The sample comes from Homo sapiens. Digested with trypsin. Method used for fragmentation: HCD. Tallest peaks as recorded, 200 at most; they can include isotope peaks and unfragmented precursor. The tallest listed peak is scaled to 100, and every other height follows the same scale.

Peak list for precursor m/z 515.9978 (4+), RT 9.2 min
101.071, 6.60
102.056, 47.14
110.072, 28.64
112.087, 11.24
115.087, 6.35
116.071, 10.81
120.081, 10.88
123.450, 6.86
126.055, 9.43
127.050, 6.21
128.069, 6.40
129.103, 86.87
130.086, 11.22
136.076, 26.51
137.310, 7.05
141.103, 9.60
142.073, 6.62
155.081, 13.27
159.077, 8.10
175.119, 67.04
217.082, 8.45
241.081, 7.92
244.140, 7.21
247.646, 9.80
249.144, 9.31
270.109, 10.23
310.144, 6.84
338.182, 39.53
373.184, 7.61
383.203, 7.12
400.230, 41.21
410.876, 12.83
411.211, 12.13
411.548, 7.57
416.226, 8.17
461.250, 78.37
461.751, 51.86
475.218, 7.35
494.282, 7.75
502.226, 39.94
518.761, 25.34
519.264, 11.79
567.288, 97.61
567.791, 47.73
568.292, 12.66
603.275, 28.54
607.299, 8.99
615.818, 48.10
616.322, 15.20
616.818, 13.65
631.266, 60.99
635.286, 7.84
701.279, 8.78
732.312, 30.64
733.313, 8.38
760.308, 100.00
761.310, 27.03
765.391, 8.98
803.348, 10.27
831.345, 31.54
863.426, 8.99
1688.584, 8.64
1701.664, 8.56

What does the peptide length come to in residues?
18 residues in total.

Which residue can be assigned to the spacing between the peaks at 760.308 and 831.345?
The interval measures 71.037 and matches alanine (A), residue mass 71.037.

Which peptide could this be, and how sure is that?
RSEEEEAPPDGAVAEYRR
Reliability: 99%

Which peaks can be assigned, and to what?
760.308 b6+, 567.288 y10++, 461.250 y8++, 175.119 y1+, 631.266 b5+, 461.751 y8++ M+1, 615.818 y11++, 567.791 y10++ M+1, 102.056 immonium E, 502.226 b4+, 831.345 b7+, 732.312 a6+, 603.275 a5+, 761.310 b6+ M+1, 136.076 immonium Y, 518.761 y9++, 616.322 y11++ M+1, 616.818 y11++ M+2, 410.876 y11+++, 568.292 y10++ M+2, 411.211 y11+++ M+1, 519.264 y9++ M+1, 112.087 immonium R-NH3, 803.348 a7+, 270.109 PDG internal, 247.646 y3++, 607.299 y11-NH3++, 217.082 SE internal, 733.313 a6+ M+1, 494.282 y3+, 373.184 b3+, 411.548 y11+++ M+2, 244.140 b2+